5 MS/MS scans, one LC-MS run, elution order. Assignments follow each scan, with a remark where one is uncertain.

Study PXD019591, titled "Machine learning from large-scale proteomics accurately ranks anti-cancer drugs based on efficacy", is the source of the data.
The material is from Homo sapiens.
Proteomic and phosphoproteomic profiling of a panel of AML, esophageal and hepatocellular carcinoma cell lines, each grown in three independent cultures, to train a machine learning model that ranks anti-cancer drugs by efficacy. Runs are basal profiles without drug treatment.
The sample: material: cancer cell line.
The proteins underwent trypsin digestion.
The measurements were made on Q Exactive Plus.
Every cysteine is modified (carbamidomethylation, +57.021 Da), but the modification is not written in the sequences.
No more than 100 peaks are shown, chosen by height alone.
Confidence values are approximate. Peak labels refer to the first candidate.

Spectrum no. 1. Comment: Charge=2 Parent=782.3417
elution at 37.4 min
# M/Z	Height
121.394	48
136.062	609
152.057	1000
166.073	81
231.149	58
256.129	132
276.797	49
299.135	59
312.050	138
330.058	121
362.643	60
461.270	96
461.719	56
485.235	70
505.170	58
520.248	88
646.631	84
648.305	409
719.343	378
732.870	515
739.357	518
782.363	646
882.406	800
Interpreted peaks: b3-H2O+ (256.129), b6-H3PO4+ (485.235), y6+ (520.248), y8+ (648.305), y9+ (719.343), y10+ (882.406)
Peptide call: VSSAAS(ph)VYAGAGGSGSR (medium, 75%); or VSS(ph)AASVYAGAGGSGSR (very low, 10%)
The site of the modification is ambiguous.

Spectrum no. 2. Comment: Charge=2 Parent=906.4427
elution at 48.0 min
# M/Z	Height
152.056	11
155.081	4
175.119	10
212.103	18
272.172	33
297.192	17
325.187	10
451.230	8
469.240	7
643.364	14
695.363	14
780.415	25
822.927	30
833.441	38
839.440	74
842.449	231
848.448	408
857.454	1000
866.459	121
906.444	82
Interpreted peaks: b2+ (155.081), y1+ (175.119), b3+ (212.103), y2+ (272.172), a4+ (297.192), b4+ (325.187), b6-H3PO4+ (451.230), y6+ (643.364), y14-H3PO4++ (695.363), y16-H3PO4++ (780.415), p-H3PO4++ (857.454), p++ (906.444)
Peptide call: PGGLGS(ph)SSLYGLGASRPR (very low, 30%); or PGGLGSSS(ph)LYGLGASRPR (very low, 25%); or PGGLGSS(ph)SLYGLGASRPR (very low, 25%)
The site of the modification is ambiguous.

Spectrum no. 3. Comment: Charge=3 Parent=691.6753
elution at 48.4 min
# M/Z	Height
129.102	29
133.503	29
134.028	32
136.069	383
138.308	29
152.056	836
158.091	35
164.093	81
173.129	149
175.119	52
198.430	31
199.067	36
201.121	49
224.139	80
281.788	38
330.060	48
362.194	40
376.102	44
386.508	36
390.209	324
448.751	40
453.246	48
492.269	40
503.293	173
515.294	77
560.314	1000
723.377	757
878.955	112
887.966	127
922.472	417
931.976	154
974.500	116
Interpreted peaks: y1-NH3+ (158.091), a2+ (173.129), y1+ (175.119), b2+ (201.121), y7++ (362.194), y4+ (390.209), b10++ (448.751), y9-H3PO4++ (453.246), b11++ (492.269), y5+ (503.293), b5+ (515.294), y6+ (560.314), y7+ (723.377), y19-H3PO4++ (887.966)
Peptide call: LSSARPGGLGSSS(ph)LYGLGASR (low, 55%); or LSSARPGGLGSS(ph)SLYGLGASR (very low, 35%); or LSSARPGGLGS(ph)SSLYGLGASR (very low, 10%)
The site of the modification is ambiguous.

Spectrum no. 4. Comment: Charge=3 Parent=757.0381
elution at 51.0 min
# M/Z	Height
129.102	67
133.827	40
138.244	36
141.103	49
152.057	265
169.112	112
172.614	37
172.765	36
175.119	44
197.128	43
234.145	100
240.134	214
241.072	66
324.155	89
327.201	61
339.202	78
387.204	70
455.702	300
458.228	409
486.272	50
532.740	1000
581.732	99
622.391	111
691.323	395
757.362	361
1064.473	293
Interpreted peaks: y1+ (175.119), b2+ (197.128), PAA internal (240.134), b4+ (339.202), PAAF internal (387.204), y10-H2O++ (455.702), y4+ (458.228), b5+ (486.272), y12-H2O++ (532.740), y12-H2O+ (1064.473)
Peptide call: VPAAFPT(ph)KVPVPGPGSGGN(deam)GPER (very low, 30%)

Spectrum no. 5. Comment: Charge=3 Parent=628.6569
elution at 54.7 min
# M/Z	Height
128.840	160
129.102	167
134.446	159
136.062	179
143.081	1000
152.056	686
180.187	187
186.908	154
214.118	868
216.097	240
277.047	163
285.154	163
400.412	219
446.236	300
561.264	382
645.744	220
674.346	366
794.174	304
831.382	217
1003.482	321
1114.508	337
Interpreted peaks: y1-H2O+ (129.102), b1+ (143.081), b2+ (214.118), NT internal (216.097), b3+ (285.154), y4+ (446.236), y5+ (561.264), y6+ (674.346), y9+ (1003.482), y10-NH3+ (1114.508)
Peptide call: (carb)-VAAQNLIQNTNIDNGQK (low, 40%)